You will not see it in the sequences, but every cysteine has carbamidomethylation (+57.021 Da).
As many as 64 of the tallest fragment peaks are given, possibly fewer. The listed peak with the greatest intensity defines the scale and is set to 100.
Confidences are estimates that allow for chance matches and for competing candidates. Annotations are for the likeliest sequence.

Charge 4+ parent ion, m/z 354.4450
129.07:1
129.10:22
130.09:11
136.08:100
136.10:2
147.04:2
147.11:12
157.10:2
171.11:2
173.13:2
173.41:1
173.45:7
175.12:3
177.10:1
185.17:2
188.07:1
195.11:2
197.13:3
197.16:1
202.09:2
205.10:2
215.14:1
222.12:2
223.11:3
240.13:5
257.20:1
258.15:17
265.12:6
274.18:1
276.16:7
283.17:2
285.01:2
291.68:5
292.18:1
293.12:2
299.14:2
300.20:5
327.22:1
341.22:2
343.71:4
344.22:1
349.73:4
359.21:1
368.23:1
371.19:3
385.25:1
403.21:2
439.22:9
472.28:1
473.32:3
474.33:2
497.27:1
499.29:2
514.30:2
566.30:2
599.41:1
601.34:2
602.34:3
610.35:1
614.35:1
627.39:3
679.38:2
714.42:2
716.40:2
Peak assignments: {"136.08": "Y immonium", "129.10": "b2^2+", "258.15": "y2-H2O", "147.11": "y1", "130.09": "y1-NH3", "439.22": "y3", "276.16": "y2", "265.12": "int YE-CO", "627.39": "b5", "514.30": "b4", "293.12": "int YE", "257.20": "b2", "497.27": "b4-NH3", "368.23": "b3-NH3"}
Rank 1: KKQELVSYYEK (0.98)
Chemical formula: C65H103N15O20 | Intensity explained: 64% | Bond coverage: 6 of 10 | Protein match: DegT/DnrJ/EryC1/StrS aminotransferase family protein (HMPREF0397_1958, D5RFH3) | Species: Fusobacterium nucleatum | Measured neutral mass: 1413.751 Da | Residues whose order the peaks leave open: Q3-E4, V6-Y8

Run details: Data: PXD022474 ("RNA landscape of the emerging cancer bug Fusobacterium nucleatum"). The sample material stems from Fusobacterium nucleatum subsp. nucleatum ATCC 23726. Recorded for this sample: strain: ATCC 23726. Digest: trypsin. Fragmentation was carried out by HCD, with Orbitrap Fusion as the instrument.